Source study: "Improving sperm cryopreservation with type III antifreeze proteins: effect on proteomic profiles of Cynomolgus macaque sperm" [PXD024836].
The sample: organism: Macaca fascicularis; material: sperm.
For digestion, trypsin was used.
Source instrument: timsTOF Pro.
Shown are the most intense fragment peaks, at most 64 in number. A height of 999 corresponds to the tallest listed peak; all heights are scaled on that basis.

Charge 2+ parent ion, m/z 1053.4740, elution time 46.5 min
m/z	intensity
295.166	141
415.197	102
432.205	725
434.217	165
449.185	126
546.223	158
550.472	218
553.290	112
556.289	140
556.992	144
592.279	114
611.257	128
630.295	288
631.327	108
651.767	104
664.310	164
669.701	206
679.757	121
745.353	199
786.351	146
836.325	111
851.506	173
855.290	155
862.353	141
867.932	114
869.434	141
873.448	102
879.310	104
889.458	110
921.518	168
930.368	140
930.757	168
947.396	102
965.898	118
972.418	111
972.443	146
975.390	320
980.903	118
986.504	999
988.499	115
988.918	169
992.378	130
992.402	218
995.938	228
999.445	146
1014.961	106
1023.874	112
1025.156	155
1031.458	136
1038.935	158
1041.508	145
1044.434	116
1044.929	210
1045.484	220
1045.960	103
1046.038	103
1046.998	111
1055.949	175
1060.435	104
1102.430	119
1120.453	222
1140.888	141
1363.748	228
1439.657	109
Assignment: DAVMEMN[+0.9840]SIQPPKETTTNV
Certainty: favoured, 80%
Observed mass: 2104.933 Da
Annotated peaks:
434.217,y4
664.310,y6
889.458,y8
986.504,y9
546.223,b5
879.310,b8
992.402,b9
1120.453,b10
786.351,b14++
975.390,b9-NH3
1102.430,b10-H2O
553.290,int. PPKET